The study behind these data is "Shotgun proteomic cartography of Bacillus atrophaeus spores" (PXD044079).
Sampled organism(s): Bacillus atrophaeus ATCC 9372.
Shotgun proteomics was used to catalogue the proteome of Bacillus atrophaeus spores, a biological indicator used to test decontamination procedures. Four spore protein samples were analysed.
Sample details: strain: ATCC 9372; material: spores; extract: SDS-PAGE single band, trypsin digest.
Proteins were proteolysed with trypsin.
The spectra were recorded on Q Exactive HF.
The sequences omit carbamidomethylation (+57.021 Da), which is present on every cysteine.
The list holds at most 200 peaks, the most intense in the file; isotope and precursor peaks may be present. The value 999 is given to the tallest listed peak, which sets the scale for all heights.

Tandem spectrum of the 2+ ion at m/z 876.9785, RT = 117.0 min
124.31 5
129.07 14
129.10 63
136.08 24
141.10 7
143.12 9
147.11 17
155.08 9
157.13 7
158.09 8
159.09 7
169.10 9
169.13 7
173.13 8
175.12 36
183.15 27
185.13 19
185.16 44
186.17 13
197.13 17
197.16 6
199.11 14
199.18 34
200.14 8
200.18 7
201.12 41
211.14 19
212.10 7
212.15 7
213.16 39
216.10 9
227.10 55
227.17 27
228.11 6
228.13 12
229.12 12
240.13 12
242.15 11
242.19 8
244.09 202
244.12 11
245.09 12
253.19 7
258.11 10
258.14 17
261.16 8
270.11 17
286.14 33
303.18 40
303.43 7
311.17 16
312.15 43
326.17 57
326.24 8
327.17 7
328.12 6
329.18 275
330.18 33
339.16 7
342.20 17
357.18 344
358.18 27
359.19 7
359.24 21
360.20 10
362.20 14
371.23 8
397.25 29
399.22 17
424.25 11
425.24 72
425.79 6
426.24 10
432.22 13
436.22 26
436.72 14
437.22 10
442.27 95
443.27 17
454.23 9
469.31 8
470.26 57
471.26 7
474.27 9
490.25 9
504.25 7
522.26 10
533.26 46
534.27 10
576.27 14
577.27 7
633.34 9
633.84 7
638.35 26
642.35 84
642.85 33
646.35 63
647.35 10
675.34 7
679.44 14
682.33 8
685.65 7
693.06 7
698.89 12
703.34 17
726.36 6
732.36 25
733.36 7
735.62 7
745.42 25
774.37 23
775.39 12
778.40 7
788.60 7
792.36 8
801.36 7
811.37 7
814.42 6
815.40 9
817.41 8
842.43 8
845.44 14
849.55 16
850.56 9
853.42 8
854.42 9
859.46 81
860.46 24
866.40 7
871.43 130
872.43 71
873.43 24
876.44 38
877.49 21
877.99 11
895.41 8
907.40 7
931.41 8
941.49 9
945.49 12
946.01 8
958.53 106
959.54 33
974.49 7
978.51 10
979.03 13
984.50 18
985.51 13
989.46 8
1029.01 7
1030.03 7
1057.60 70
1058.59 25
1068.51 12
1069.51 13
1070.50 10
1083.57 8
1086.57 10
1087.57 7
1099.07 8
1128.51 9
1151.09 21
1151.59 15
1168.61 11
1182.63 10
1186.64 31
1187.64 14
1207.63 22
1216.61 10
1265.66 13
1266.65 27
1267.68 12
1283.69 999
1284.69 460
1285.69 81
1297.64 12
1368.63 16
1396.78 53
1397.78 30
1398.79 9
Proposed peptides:
- AGDIIPEVVNVLTEQR (0.99)
PTMs: none
Calculated mass: 1751.9418 Da
Mass error: +0.4 ppm
Share of listed intensity explained: 71%
Protein's organism: Bacillus atrophaeus
Fragment ions: b2 = 129.07, y1-NH3 = 158.09, y1 = 175.12, internal IP-CO = 183.15, internal VL-CO = 185.16, internal VL-CO M+1 = 186.17, internal PE-CO = 199.11, internal II-CO = 199.18, internal II-CO M+1 = 200.18, internal DI-CO = 201.12, internal IP = 211.14, internal IP M+1 = 212.15, internal VL = 213.16, a3 = 216.10, internal PE = 227.10, internal II = 227.17, internal PE M+1 = 228.11, internal DI = 229.12, b3 = 244.09, b3 M+1 = 245.09, internal EQ = 258.11, internal GDI = 286.14, y2 = 303.18, internal PEV = 326.17, a4 = 329.18, a4 M+1 = 330.18, b4-H2O = 339.16, internal DII = 342.20, b4 = 357.18, b4 M+1 = 358.18, internal GDII = 399.22, internal PEVV = 425.24, internal PEVV M+1 = 426.24, y3 = 432.22, a5 = 442.27, a5 M+1 = 443.27, b5 = 470.26, b5 M+1 = 471.26, y4 = 533.26, y4 M+1 = 534.27, y11-H2O++ = 633.34, y11-NH3++ = 633.84, internal PEVVNV = 638.35, y11++ = 642.35, y5 = 646.35, y5 M+1 = 647.35, y12++ = 698.89, y6 = 745.42, y7-NH3 = 842.43, y7 = 859.46, y7 M+1 = 860.46, y8 = 958.53, y8 M+1 = 959.54, y9 = 1057.60, y9 M+1 = 1058.59, y10 = 1186.64, y10 M+1 = 1187.64, y11 = 1283.69, y11 M+1 = 1284.69, y11 M+2 = 1285.69, y12 = 1396.78, y12 M+1 = 1397.78